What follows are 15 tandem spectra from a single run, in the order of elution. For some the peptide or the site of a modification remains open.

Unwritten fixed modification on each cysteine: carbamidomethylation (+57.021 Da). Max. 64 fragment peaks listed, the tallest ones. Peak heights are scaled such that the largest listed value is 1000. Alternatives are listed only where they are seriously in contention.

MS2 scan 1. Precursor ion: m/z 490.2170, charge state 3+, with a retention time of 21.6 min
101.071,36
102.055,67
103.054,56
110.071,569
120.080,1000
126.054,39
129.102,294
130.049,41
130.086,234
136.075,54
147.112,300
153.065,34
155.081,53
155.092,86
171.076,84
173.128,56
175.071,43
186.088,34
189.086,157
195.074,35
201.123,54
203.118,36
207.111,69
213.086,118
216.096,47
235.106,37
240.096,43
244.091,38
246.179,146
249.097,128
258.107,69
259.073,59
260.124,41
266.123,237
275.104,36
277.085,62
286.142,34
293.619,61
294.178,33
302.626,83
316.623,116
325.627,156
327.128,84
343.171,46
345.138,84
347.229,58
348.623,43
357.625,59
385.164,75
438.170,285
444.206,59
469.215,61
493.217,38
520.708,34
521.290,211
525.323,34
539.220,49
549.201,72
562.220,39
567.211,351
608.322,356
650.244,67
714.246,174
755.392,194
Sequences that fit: no reliable match

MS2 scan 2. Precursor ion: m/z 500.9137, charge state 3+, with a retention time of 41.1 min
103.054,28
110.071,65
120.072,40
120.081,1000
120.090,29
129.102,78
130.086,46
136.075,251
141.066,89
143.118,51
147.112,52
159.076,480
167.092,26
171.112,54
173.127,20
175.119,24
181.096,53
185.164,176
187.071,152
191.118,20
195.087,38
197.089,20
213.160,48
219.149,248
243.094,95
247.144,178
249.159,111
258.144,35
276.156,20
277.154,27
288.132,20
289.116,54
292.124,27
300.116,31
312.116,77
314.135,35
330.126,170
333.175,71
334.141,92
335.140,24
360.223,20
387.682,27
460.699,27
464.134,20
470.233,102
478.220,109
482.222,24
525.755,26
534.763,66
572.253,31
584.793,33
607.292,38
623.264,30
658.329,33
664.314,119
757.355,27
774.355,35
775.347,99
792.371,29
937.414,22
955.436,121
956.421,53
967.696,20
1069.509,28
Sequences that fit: unidentified

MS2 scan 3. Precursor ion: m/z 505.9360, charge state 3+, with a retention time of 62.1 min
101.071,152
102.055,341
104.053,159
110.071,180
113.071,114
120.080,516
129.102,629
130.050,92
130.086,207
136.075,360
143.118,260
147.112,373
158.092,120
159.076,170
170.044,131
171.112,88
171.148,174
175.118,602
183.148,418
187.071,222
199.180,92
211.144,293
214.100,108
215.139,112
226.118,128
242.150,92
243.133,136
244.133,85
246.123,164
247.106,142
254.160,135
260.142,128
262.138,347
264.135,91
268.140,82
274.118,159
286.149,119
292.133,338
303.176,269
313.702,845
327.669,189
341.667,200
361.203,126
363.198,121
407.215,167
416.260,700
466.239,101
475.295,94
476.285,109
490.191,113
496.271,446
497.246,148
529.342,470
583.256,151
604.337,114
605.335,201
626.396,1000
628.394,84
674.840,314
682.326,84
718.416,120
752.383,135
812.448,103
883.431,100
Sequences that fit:
1. MKDDITGEPLIQR - 0.99
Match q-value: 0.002; Protein: Adenylate kinase (ADK1, A0AAV5QXF8); Position in protein: 183-195; Order not shown by the fragments: M1-K2, I5-E8
Identified fragments:
175.118 y1+
303.176 y2+
416.260 y3+
529.342 y4+
626.396 y5+
313.702 y5++
260.142 b2+
490.191 b4+
158.092 y1-NH3+
286.149 y2-NH3+
101.071 Imm-Q
102.055 Imm-E
104.053 Imm-M

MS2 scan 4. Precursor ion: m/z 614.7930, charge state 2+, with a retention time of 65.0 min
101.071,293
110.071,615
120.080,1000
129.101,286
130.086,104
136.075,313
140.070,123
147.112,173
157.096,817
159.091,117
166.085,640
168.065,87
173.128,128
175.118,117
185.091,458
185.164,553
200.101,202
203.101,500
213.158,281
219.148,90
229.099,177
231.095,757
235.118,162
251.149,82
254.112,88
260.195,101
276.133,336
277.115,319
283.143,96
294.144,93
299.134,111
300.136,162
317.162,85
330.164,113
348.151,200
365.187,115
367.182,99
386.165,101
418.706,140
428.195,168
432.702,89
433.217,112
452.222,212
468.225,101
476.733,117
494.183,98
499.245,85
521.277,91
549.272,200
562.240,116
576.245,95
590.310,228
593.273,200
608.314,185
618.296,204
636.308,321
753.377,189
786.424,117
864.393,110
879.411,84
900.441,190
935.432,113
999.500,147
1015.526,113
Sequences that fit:
1. SPSNLHPMAQF - 0.99
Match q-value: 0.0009; Protein: Citrate synthase (DASC09_048470, A0AAV5QSZ0); Position in protein: 162-172; Order not shown by the fragments: S1-P2, S3-N4
Identified fragments:
166.085 y1+
294.144 y2+
593.273 y5+
185.091 b2+
386.165 b4+
499.245 b5+
636.308 b6+
367.182 b7++
864.393 b8+
432.702 b8++
935.432 b9+
468.225 b9++
276.133 y2-H2O+
277.115 y2-NH3+
348.151 y3-NH3+
576.245 y5-NH3+
254.112 b3-H2O+
618.296 b6-H2O+
157.096 a2+
608.314 a6+
200.101 internal AQ
229.099 internal PM
235.118 internal HP
251.149 internal LH
299.134 internal PSN
300.136 internal PMA
428.195 internal PMAQ
452.222 internal SNLH
549.272 internal PSNLH
101.071 Imm-Q
110.071 Imm-H
120.080 Imm-F

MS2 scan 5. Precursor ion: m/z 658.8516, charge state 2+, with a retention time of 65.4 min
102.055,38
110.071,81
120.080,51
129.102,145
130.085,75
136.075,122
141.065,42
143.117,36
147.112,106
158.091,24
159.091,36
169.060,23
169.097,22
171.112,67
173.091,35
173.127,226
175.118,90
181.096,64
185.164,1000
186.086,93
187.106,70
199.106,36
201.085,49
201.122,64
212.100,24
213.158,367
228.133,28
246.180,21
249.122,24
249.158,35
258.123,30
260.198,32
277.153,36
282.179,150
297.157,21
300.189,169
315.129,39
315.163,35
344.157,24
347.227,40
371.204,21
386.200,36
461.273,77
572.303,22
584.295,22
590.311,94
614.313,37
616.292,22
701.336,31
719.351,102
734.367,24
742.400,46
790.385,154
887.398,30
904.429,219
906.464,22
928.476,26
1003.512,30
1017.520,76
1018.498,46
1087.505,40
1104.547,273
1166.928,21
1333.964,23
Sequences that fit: unidentified

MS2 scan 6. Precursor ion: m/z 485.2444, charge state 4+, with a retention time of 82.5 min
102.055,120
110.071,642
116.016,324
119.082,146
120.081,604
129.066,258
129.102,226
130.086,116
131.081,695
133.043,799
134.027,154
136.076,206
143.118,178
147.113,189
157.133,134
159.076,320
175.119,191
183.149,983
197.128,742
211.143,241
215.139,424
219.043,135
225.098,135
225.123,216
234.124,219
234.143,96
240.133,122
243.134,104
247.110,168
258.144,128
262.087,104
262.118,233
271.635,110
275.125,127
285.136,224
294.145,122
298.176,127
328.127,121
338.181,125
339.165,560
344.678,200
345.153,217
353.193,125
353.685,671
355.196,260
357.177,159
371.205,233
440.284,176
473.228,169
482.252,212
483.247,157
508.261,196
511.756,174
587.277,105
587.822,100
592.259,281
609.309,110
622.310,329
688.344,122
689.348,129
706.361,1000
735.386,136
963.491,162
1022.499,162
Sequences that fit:
1. E[Methyl]VNFTCPLSGIPTHHSK - 0.90
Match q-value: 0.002; Protein: Mss51 protein (DASC09_055850, A0AAV5QU53); Position in protein: 84-100; Order not shown by the fragments: E1-V2, F4-L8, S9-I11
Identified fragments:
147.113 y1+
234.143 y2+
371.205 y3+
508.261 y4+
609.309 y5+
706.361 y6+
353.685 y6++
963.491 y9+
482.252 y9++
243.134 b2+
357.177 b3+
129.102 y1-H2O+
130.086 y1-NH3+
353.193 y3-H2O+
688.344 y6-H2O+
344.678 y6-H2O++
225.123 b2-H2O+
339.165 b3-H2O+
587.277 b5-H2O+
215.139 a2+
240.133 internal LSG-H2O
258.144 internal LSG
298.176 internal PLS
355.196 internal PLSG
110.071 Imm-H
120.081 Imm-F
133.043 Imm-C(cam)

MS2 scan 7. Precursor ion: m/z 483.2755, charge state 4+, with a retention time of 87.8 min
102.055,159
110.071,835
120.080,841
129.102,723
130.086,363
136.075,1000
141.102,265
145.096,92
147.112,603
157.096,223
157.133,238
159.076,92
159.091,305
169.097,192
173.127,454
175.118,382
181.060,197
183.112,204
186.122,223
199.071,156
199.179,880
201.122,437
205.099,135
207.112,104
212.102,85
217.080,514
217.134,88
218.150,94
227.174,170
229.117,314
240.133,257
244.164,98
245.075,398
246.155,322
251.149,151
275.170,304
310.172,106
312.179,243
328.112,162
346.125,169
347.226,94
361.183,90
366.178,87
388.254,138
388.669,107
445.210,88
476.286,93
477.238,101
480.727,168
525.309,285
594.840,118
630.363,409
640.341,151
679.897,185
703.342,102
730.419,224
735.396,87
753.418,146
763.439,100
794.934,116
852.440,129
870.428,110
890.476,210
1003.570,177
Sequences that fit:
1. ILDEEVARLHLDHLGAK as its M+1 isotope - 0.90
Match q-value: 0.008; Protein: Adenosylhomocysteinase (DASC09_007320, A0AAV5QFK5); Position in protein: 404-420; Order not shown by the fragments: D3-R8
Identified fragments:
147.112 y1+
218.150 y2+
275.170 y3+
388.254 y4+
525.309 y5+
640.341 y6+
753.418 y7+
890.476 y8+
1003.570 y9+
227.174 b2+
129.102 y1-H2O+
130.086 y1-NH3+
201.122 y2-NH3+
735.396 y7-H2O+
199.179 a2+
366.178 internal HLD
102.055 Imm-E
110.071 Imm-H

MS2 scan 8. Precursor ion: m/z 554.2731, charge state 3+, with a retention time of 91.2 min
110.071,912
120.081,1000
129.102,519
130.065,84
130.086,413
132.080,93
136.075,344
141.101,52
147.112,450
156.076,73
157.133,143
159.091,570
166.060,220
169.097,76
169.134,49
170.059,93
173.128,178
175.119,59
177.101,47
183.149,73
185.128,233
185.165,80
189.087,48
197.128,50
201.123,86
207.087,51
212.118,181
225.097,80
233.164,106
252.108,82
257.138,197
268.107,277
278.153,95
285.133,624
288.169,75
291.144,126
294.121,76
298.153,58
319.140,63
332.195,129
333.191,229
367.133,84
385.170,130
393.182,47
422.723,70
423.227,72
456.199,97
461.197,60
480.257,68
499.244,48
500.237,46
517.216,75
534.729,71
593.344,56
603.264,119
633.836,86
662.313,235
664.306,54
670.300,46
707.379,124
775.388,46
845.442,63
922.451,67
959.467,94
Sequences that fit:
1. FHGGGFVN[Deamidated]HNLFWK - 0.98
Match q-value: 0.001; Protein: Superoxide dismutase (DASC09_019920, A0AAV5QJ74); Position in protein: 97-110; Order not shown by the fragments: F1-H2
Identified fragments:
147.112 y1+
333.191 y2+
480.257 y3+
593.344 y4+
707.379 y5+
422.723 y6++
959.467 y7+
285.133 b2+
456.199 b5+
603.264 b6+
534.729 b10++
129.102 y1-H2O+
130.086 y1-NH3+
257.138 a2+
252.108 internal HN
319.140 internal GGGF
367.133 internal N[Deamidated]HN
110.071 Imm-H
120.081 Imm-F
159.091 Imm-W
423.227 y6++ M+1

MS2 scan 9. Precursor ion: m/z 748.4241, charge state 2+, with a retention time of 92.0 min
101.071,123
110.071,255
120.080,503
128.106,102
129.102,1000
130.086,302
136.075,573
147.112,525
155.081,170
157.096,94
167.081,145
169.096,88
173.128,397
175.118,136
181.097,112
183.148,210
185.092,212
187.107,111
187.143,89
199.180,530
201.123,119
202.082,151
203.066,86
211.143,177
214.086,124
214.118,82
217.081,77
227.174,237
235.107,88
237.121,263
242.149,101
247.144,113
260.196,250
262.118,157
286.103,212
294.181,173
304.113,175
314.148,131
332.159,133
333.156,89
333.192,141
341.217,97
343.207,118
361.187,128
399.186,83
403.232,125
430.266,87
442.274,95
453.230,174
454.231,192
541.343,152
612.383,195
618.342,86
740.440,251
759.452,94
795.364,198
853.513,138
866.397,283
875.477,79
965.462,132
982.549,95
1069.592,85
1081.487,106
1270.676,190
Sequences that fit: unassigned

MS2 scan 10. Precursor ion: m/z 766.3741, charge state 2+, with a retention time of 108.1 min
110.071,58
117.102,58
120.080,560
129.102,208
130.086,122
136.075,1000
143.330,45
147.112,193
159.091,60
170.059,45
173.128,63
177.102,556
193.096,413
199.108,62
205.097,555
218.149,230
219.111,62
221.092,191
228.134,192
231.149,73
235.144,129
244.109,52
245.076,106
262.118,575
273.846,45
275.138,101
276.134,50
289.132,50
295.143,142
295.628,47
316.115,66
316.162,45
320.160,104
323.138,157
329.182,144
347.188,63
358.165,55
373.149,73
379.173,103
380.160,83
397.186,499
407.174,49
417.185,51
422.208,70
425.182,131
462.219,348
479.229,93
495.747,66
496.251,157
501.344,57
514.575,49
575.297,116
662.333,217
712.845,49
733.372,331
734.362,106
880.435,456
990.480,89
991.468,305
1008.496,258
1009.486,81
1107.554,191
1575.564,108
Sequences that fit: no peptide assigned

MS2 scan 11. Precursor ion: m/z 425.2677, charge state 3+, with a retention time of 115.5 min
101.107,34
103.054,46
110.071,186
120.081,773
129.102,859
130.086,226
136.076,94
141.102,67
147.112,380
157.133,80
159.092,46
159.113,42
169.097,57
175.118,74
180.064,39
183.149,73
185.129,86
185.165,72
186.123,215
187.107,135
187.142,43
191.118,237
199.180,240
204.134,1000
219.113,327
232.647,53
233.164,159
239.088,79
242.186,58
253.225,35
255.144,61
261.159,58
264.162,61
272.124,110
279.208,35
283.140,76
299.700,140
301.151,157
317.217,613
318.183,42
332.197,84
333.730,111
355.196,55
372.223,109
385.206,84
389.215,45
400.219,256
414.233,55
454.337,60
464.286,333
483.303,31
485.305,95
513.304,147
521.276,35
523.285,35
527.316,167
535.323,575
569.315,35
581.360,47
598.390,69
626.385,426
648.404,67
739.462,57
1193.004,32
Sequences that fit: unidentified

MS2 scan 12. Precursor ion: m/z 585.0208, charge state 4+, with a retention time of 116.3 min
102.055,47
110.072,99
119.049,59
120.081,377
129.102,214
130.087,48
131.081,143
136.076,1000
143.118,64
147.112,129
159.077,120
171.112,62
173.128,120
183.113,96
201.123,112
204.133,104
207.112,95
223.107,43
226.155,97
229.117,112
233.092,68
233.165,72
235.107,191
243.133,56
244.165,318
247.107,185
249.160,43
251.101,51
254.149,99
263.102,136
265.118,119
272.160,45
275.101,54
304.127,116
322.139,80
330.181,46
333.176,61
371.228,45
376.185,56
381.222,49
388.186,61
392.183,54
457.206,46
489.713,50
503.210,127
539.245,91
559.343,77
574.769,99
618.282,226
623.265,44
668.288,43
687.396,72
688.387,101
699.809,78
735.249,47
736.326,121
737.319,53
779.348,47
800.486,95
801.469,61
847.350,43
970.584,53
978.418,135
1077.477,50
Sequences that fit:
1. EYLDFLSAYSAVN[Deamidated]QGHCHPK - 0.20
2. EYLDFLSAYSAVNQ[Deamidated]GHCHPK - 0.10
The peaks do not settle the modification site.
Identified fragments under the best match:
147.112 y1+
244.165 y2+
381.222 y3+
978.418 y8+
489.713 y8++
1077.477 y9+
539.245 y9++
574.769 y10++
618.282 y11++
699.809 y12++
668.288 b5+
129.102 y1-H2O+
130.087 y1-NH3+
226.155 y2-H2O+
275.101 b2-H2O+
388.186 b3-H2O+
503.210 b4-H2O+
102.055 a1+
265.118 a2+
131.081 internal SA-CO
143.118 internal AV-CO
159.077 internal SA
171.112 internal AV
173.128 internal LS-CO
183.113 internal LS-H2O
201.123 internal LS
207.112 internal AY-CO
223.107 internal YS-CO
229.117 internal LD
233.092 internal YS-H2O
235.107 internal AY
251.101 internal YS
254.149 internal LSA-H2O
263.102 internal DF
272.160 internal LSA
304.127 internal SAY-H2O
322.139 internal SAY
376.185 internal LDF
392.183 internal YLD
110.072 Imm-H
120.081 Imm-F
136.076 Imm-Y

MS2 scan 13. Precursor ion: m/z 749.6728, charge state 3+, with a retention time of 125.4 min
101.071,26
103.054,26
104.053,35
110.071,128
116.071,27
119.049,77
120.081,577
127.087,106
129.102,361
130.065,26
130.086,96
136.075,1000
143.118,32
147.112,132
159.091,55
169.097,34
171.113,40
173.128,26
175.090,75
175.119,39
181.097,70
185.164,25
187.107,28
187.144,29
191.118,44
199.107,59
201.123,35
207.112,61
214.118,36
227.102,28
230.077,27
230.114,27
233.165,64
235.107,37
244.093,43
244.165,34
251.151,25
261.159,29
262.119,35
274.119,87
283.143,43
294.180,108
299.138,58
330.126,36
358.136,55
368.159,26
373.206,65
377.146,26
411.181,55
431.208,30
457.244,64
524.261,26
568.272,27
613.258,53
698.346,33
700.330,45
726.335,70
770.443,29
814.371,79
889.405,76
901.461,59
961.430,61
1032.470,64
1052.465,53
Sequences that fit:
1. AMLCHIYYYAFNN[Deamidated]QYFK - 0.70
2. AMLCHIYYYAFNNQ[Deamidated]YFK - 0.25
The peaks do not settle the modification site.
Protein: Eukaryotic translation initiation factor 3 subunit C (NIP1, A0AAV5QDJ2); Position in protein: 494-510
Identified fragments under the best match:
147.112 y1+
294.180 y2+
457.244 y3+
700.330 y5+
814.371 y6+
961.430 y7+
1032.470 y8+
613.258 b5+
726.335 b6+
889.405 b7+
1052.465 b8+
129.102 y1-H2O+
130.086 y1-NH3+
568.272 y4-NH3+
175.090 a2+
698.346 a6+
207.112 internal YA-CO
230.077 internal NN[Deamidated]
235.107 internal YA
244.093 internal N[Deamidated]Q
251.151 internal HI
262.119 internal FN
358.136 internal NN[Deamidated]Q
377.146 internal FNN[Deamidated]
411.181 internal LCH
524.261 internal LCHI
101.071 Imm-Q
104.053 Imm-M
110.071 Imm-H
120.081 Imm-F
136.075 Imm-Y

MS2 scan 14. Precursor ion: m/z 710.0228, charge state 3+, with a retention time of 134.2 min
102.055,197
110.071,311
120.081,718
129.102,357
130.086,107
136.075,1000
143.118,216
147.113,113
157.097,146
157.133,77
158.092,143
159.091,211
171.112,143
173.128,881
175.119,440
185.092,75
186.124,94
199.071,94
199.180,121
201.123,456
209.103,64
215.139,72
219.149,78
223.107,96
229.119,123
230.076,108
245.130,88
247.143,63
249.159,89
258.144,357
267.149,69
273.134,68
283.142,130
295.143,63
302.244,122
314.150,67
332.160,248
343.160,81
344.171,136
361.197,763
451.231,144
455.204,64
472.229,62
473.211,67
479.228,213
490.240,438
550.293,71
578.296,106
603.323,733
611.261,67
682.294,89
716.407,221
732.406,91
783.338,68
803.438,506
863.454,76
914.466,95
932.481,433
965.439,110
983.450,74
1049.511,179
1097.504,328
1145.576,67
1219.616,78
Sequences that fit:
1. [Delta:H(2)C(2)]-YFHHATSLGGVESLIEWR - 0.65
Identified fragments:
175.119 y1+
361.197 y2+
490.240 y3+
603.323 y4+
716.407 y5+
803.438 y6+
932.481 y7+
1097.504 b10+
158.092 y1-NH3+
344.171 y2-NH3+
472.229 y3-H2O+
473.211 y3-NH3+
914.466 y7-H2O+
129.102 internal GV-CO
143.118 internal LG-CO
157.097 internal GV
171.112 internal LG
173.128 internal SL-CO
201.123 internal SL
209.103 internal HA
229.119 internal VE
258.144 internal SLG
343.160 internal GGVE
102.055 Imm-E
110.071 Imm-H
120.081 Imm-F
136.075 Imm-Y
159.091 Imm-W

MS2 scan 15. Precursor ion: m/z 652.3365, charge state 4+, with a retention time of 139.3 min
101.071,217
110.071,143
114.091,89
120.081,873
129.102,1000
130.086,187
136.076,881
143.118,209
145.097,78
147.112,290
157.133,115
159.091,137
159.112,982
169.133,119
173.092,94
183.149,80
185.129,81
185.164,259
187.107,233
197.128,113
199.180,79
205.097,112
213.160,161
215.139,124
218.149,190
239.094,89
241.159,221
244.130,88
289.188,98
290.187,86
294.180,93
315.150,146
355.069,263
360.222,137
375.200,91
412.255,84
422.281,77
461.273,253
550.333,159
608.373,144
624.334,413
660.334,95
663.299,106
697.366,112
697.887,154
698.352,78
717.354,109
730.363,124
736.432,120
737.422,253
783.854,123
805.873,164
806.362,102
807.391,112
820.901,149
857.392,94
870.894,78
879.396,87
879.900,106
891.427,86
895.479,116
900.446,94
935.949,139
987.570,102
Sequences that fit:
1. SVKPPVQLFGLEGTYASALYSAAAK with a potassium ion in place of a proton (+37.956 Da); the site is not settled - 0.40
Identified fragments:
147.112 y1+
218.149 y2+
289.188 y3+
145.097 y3++
360.222 y4+
805.873 y16++
879.396 y17++
935.949 y18++
187.107 b2+
412.255 b4+
608.373 b6+
736.432 b7+
129.102 y1-H2O+
130.086 y1-NH3+
870.894 y17-NH3++
159.112 a2+
294.180 internal PPV
101.071 Imm-Q
120.081 Imm-F
136.076 Imm-Y
879.900 y17++ M+1

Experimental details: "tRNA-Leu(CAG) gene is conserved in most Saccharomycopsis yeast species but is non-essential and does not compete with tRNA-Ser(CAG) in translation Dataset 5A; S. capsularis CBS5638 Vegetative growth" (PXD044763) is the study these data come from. The analysed material came from Saccharomycopsis capsularis. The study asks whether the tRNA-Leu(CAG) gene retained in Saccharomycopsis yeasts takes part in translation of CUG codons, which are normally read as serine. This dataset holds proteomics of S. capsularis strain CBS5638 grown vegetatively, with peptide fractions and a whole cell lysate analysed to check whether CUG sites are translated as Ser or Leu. Recorded for this sample: strain: CBS5638; material: cells; time: 3 days (vegetative growth); medium: YPD agar. The digestion used trypsin. Fragmentation was carried out by HCD, with Q Exactive as the instrument.